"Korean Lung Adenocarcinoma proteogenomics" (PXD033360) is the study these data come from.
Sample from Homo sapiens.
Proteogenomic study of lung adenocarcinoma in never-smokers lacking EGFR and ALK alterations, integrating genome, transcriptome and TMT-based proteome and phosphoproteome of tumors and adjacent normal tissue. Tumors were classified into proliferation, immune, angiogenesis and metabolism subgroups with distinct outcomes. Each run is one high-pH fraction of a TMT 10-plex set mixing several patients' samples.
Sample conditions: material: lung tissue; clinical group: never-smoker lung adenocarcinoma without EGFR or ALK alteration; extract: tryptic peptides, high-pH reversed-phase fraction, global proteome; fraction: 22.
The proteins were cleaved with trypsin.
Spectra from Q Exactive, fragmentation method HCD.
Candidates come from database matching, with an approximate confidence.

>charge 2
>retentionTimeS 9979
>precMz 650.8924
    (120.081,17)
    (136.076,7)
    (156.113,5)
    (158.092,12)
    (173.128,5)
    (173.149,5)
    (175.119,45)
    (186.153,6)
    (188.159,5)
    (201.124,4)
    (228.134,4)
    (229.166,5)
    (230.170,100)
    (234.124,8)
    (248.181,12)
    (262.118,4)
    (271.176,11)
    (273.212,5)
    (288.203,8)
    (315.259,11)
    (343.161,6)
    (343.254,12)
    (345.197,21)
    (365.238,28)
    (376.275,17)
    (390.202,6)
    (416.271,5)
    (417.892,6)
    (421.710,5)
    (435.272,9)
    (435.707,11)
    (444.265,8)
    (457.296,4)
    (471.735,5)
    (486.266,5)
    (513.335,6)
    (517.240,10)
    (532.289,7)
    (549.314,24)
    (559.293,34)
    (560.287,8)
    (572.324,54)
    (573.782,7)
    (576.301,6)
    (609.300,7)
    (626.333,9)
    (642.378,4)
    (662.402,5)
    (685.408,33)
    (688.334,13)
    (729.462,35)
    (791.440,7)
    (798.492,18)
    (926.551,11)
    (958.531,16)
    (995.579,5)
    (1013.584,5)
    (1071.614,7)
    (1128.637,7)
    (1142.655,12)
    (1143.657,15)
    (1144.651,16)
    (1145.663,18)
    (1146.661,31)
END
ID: [+229.1629]-INDLLQSLR (prob. 99%)
Chemical formula: C54[13C]4H102N15[15N]O17 | Calculated mass: 1299.7713 Da | Mass error: -0.8 ppm | Share of listed intensity explained: 50% | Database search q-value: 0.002 | Protein: Far upstream element-binding protein 2 (KHSRP, Q92945) | Species: Homo sapiens | Order taken from the database: none
Matched peaks: 175.119: y1; 288.203: y2; 729.462: y6; 365.238: y6^2; 958.531: y8; 343.254: b1; 457.296: b2; 572.324: b3; 685.408: b4; 798.492: b5; 926.551: b6; 1013.584: b7; 158.092: y1-NH3; 271.176: y2-NH3; 486.266: y4-NH3; 995.579: b7-H2O; 315.259: a1; 642.378: parent-NH3^2; 343.161: internal-NDL; 230.170: intact tag